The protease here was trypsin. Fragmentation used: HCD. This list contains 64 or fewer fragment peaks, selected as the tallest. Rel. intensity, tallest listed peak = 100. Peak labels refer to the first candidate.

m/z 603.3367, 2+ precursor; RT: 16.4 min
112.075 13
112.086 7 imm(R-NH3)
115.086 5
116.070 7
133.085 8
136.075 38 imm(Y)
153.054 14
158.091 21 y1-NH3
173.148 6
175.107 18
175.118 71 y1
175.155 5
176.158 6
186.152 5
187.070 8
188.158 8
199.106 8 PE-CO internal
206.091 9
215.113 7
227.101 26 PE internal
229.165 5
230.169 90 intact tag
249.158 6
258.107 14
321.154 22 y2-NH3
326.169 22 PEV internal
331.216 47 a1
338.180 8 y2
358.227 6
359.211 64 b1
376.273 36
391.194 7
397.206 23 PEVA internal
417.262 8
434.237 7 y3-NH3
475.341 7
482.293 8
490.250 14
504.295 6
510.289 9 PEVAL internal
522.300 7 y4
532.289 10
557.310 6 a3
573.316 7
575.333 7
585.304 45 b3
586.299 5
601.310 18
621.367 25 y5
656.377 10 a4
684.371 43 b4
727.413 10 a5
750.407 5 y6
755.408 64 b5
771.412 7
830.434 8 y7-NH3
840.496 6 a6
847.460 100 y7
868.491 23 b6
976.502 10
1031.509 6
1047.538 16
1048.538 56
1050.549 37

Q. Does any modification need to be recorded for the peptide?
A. Yes, this peptide has a TMT 6/10/11-plex tag on the N-terminus.

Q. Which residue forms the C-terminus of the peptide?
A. Arginine, symbol R.

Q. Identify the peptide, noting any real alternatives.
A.
1. (+229.16)-EPEVALYR (prob. 99%)

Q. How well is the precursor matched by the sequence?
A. Calculated m/z: 603.3400; error: -5.5 ppm.